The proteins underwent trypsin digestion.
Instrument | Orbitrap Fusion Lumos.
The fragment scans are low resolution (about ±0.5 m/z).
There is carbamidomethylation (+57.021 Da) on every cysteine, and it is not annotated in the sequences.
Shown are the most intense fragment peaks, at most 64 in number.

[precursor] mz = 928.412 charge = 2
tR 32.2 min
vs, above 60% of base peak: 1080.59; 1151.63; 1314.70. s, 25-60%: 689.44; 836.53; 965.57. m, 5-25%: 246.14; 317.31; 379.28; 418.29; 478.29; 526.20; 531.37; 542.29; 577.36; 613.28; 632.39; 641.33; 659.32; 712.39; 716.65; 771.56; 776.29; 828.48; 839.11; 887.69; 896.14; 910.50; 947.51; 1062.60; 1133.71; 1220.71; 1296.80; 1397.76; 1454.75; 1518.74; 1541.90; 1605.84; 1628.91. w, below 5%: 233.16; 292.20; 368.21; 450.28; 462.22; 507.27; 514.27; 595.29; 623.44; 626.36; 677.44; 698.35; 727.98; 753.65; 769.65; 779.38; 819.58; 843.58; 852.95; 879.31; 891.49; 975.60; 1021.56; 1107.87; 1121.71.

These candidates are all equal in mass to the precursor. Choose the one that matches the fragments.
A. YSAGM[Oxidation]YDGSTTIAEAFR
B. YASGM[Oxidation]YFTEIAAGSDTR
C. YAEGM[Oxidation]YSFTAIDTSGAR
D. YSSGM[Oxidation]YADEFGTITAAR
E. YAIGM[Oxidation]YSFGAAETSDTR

Choice D (YSSGM[Oxidation]YADEFGTITAAR). The b and y ion matches total 4 for A, 6 for B, 3 for C, 16 for D and 2 for E.

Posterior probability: 0.99
Fragment annotation: 246.14 (y2), 317.31 (y3), 418.29 (y4), 531.37 (y5), 632.39 (y6), 689.44 (y7), 836.53 (y8), 965.57 (y9), 1080.59 (y10), 1151.63 (y11), 1314.70 (y12), 1518.74 (y14), 1605.84 (y15), 542.29 (b5), 776.29 (b7), 891.49 (b8), 819.58 (y8-NH3), 947.51 (y9-H2O), 1062.60 (y10-H2O), 1133.71 (y11-H2O), 1296.80 (y12-H2O), 233.16 (b2-H2O), 677.44 (a6)